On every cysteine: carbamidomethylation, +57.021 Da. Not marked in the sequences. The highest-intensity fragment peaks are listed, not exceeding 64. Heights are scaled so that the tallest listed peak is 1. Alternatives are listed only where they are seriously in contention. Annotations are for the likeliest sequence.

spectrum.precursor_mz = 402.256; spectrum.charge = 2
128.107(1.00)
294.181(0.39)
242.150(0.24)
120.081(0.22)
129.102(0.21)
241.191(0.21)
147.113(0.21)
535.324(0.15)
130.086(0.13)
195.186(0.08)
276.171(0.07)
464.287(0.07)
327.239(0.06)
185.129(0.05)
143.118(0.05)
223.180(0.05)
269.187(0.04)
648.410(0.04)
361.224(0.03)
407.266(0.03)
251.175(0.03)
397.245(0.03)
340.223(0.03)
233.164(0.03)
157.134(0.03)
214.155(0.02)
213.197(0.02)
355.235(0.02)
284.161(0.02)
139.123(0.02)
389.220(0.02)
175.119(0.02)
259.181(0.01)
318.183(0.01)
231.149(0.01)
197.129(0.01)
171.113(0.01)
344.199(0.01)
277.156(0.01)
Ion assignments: 120.081: immonium F; 128.107: a1; 129.102: y1-H2O; 130.086: y1-NH3; 143.118: int(GI-CO); 147.113: y1; 157.134: int(LA-CO); 171.113: int(GI); 185.129: int(LA); 241.191: a2; 242.150: int(LAG); 251.175: b2-H2O; 269.187: b2; 276.171: y2-H2O; 277.156: y2-NH3; 294.181: y2; 318.183: int(GIF); 340.223: b3; 355.235: int(LAGI); 389.220: int(AGIF); 397.245: b4; 407.266: y3; 464.287: y4; 535.324: y5; 648.410: y6
Suggested sequence: (+42.01)-LLAGIFK
Match confidence: fairly confident
Formula: C40H66N8O9 | Theoretical neutral mass: 802.4953 Da | Explained intensity: 89% | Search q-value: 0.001 | Protein match: Long-chain-fatty-acid--CoA ligase, putative (TDE_0942, Q73P57) | Species: Treponema denticola | Measured neutral mass: 802.497 Da

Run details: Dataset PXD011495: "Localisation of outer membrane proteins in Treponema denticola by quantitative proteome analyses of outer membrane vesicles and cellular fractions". Biological source: Treponema denticola ATCC 35405. Conditions of this sample: strain: ATCC 35405. Proteins were subjected to digestion with trypsin. Measured on Q Exactive (HCD).